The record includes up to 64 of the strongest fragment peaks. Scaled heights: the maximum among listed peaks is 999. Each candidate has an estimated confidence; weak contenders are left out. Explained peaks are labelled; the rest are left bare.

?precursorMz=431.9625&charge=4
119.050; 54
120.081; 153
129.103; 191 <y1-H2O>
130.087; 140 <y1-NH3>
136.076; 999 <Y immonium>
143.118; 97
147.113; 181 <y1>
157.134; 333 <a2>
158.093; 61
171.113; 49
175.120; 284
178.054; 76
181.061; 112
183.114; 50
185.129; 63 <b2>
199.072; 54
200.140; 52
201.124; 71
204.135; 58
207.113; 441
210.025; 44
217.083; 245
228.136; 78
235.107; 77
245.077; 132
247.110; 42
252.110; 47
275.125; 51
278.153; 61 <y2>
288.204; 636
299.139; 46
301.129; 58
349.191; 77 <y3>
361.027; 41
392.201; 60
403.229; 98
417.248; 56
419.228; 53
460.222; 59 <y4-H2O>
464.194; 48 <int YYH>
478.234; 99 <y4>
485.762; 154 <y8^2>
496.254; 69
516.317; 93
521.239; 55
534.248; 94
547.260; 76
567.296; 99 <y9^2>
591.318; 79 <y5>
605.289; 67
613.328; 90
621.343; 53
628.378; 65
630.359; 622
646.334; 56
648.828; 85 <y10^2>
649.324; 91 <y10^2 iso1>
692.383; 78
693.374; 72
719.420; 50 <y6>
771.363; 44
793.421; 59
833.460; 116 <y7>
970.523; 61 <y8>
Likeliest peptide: ALDEYYHNKIEAMK (0.99)
Calculated monoisotopic mass: 1723.8240 Da | Precursor mass error: -1.8 ppm | Matched intensity: 38% | Bonds covered: 11 of 13 | Source protein: 26S proteasome regulatory subunit 8 homolog (FUG_LOCUS55199, A0A2H3GD54) | Measured neutral mass: 1723.821 Da | Order not shown by the fragments: A1-L2, D3-E4

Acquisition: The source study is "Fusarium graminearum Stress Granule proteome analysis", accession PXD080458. Organism: Fusarium graminearum. Experimental condition: extract: stress granule-enriched fraction. Proteins were digested with trypsin. Instrument of acquisition: Q Exactive.